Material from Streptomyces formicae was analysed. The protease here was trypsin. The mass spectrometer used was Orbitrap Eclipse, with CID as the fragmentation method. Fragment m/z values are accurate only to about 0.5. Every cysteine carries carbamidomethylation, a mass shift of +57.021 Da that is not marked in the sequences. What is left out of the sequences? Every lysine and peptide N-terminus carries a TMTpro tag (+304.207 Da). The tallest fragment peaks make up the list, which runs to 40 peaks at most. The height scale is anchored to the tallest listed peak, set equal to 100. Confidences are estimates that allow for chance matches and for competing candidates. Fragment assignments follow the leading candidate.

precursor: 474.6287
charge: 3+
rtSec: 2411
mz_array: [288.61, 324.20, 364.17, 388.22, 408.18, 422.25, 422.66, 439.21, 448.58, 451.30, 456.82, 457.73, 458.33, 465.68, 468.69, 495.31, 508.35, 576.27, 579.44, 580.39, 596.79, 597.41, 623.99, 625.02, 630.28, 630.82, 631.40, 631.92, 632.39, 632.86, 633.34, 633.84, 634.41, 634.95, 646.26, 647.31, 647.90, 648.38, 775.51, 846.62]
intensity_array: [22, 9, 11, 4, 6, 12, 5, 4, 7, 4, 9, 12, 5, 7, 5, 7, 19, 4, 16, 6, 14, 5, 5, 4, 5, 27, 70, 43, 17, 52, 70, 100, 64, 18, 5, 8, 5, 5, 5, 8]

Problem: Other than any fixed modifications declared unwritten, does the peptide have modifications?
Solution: No, there is none to report.

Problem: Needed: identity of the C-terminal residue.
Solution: Lysine [K].

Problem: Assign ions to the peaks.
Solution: {"451.30": "y1 +K", "508.35": "y2 +G", "579.44": "y3 +A", "775.51": "y5 +PV", "388.22": "y5 2+", "846.62": "y6 +A", "576.27": "b2 +RD", "288.61": "b2 2+", "647.31": "b3 +A", "324.20": "b3 2+", "422.25": "b5 2+ +PV", "457.73": "b6 2+ +A", "630.28": "b3-NH3", "364.17": "b4-H2O 2+ or b4-NH3 2+", "580.39": "y3 13C"}

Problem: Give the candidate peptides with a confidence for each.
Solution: RDAPVAGK
Chance of being right: 99%
Not ruled out: -

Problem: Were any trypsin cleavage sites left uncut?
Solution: Count: 1. Location: after R1.